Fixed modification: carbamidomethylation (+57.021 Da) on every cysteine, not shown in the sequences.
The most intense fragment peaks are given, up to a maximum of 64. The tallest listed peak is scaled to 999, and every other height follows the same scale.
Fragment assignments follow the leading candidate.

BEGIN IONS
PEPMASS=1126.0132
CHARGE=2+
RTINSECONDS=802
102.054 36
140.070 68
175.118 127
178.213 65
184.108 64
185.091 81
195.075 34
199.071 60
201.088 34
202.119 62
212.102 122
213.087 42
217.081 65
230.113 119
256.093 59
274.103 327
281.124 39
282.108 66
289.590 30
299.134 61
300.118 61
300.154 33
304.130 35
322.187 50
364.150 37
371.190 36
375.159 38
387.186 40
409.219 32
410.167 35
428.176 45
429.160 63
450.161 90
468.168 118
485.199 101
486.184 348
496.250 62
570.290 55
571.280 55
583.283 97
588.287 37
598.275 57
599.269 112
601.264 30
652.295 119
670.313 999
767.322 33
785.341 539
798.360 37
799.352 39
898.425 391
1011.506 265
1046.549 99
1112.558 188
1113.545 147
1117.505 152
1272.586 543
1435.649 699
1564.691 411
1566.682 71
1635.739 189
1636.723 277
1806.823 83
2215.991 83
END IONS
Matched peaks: 670.313 y6, 1435.649 y12, 1272.586 y11, 785.341 y7, 1564.691 y13, 898.425 y8, 486.184 b5-NH3, 274.103 internal SEG, 1011.506 y9, 1635.739 y14, 1112.558 y10, 1117.505 precursor-NH3++, 175.118 y1, 212.102 b2-H2O, 230.113 b2, 599.269 b6-NH3, 485.199 b5-H2O, 583.283 y5, 217.081 internal SE, 429.160 b4-NH3, 202.119 a2, 496.250 y4, 300.118 b3-NH3, 299.134 b3-H2O, 199.071 internal SE-H2O, 256.093 internal SEG-H2O, 322.187 y2, 428.176 b4-H2O, 213.087 b2-NH3, 387.186 internal SEGL, 799.352 b8-NH3, 364.150 internal AEY, 798.360 b8-H2O, 102.054 imm E, 371.190 internal EGLA, 201.088 internal AE, 300.154 internal EGL, 409.219 y3
Proposed sequence: QTSEGLAEYCTLIDSSSSFR
P(correct): 0.99
Other contenders: none
Modified residues: only the fixed ones
Elemental formula: C94H147N25O37S
Theoretical neutral mass: 2250.0110 Da
Matched intensity: 78%
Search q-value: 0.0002
Measured neutral mass: 2250.012 Da
Order not shown by the fragments: Q1-T2, S3-L6

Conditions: The proteins underwent trypsin digestion. For these measurements the instrument was Orbitrap Fusion Lumos.